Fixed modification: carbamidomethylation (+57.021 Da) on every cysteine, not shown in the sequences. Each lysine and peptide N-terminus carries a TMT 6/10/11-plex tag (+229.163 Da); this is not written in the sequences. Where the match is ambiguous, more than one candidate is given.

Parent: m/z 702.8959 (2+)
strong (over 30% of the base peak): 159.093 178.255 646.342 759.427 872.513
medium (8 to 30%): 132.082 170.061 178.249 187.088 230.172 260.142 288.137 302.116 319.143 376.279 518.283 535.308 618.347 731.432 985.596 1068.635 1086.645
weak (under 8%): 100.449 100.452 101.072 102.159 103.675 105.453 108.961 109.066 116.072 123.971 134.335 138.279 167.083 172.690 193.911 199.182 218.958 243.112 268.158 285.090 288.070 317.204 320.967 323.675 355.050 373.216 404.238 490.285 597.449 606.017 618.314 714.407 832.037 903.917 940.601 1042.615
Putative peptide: SSNQILLTWN
Estimated confidence: almost certain, 99%
Not ruled out: none
Formula: C60[13C]4H102N15[15N]O19; Mass error: +11.4 ppm; Matched intensity: 68%; Bonds covered: 8 of 9; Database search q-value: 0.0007; From protein: Putative cell wall binding repeat 2-containing protein (Dhaf_4482, B8FWI5); Location: 626-635; Species: Desulfitobacterium hafniense; Termini: one end was not made by the enzyme; Residues the ladder does not order: W9-N10
Identified fragments:
- 101.072: imm Q
- 159.093: imm W
- 230.172: tag ion
- 243.112: NQ internal
- 260.142: TW-CO internal
- 288.137: TW internal
- 302.116: y2-NH3
- 317.204: b1
- 319.143: y2
- 404.238: b2
- 490.285: a3
- 518.283: b3
- 618.347: a4
- 646.342: b4
- 731.432: a5
- 759.427: b5
- 872.513: b6
- 985.596: b7
- 1068.635: b8-H2O
- 1086.645: b8

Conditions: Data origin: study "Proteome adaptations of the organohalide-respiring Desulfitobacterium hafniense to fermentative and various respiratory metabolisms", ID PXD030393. Sampled organism(s): Desulfitobacterium hafniense DCB-2. Recorded for this sample: strain: DCB-2; material: cells; extract: OFF-Gel peptide fraction; fraction: 06. For digestion, trypsin was used. Fragmentation was carried out by HCD, with Orbitrap Fusion Lumos as the instrument.